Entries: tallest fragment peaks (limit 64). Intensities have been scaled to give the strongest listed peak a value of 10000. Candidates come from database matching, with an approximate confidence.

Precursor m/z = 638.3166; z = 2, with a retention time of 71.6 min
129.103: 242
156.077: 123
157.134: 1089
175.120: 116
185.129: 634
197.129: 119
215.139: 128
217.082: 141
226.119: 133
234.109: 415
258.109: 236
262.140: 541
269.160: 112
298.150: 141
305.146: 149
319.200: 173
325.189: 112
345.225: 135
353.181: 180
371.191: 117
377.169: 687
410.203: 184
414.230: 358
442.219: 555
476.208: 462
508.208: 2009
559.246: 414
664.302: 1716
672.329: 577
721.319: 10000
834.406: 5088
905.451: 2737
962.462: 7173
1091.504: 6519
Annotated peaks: 721.319 [y7], 962.462 [y10], 1091.504 [y11], 834.406 [y8], 508.208 [y4], 664.302 [y6], 157.134 [a2], 377.169 [y3], 185.129 [b2], 262.140 [y2], 129.103 [y1-H2O], 258.109 [internal-EGA], 353.181 [b4-H2O], 371.191 [b4]
Proposed sequence: ALEGALGGVMDDK, probability 0.99
Modifications: none
Error: +0.8 ppm
Bond coverage: 9 of 12
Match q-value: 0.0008
From protein: Dysferlin (DYSF, O75923)
Protein positions: 1111-1123
Taxon: Homo sapiens
Peptide ends: one end was not made by the enzyme

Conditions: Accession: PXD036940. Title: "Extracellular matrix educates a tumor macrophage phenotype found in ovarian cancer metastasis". Source organism: Homo sapiens. Digestion protease: trypsin. Spectrometer: Q Exactive.